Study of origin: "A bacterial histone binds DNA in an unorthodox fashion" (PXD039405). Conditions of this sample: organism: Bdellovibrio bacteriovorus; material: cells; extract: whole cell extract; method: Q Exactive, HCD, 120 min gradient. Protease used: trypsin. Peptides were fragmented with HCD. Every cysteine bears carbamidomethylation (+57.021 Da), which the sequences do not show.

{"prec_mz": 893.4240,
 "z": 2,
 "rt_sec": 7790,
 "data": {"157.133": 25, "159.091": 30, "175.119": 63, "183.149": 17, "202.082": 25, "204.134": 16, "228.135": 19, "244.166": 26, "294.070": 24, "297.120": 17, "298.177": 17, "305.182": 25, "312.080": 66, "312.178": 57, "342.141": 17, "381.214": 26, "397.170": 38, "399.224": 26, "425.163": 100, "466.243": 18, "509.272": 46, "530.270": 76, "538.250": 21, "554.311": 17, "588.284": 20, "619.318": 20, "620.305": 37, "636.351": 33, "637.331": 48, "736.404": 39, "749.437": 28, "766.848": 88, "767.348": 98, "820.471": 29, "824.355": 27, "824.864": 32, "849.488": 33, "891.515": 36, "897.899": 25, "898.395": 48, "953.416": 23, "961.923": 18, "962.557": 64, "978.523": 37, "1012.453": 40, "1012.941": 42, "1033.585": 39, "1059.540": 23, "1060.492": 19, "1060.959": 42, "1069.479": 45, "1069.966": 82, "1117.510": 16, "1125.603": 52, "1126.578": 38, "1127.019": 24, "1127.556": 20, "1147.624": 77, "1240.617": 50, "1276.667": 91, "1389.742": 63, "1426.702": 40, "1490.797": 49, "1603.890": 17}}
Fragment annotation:
1125.603 y10
1240.617 y11
637.331 y6
509.272 y5
1426.702 y12
736.404 y7
620.305 y6-NH3
978.523 y9
849.488 y8
159.091 imm(W)
305.182 y3
202.082 b2
619.318 y6-H2O
342.141 b4-H2O
204.134 y2
Peptide call: SNGTWDFELVQGFTGK
Probability: 0.99
Also possible: none
PTMs: none | Molecular formula: C81H116N20O26 | Precursor mass error: -2.0 ppm | Explained intensity: 21% | Cleavages seen: 11 of 15 | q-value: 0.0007 | Measured neutral mass: 1784.833 Da | Peptide ends: one end was not made by the enzyme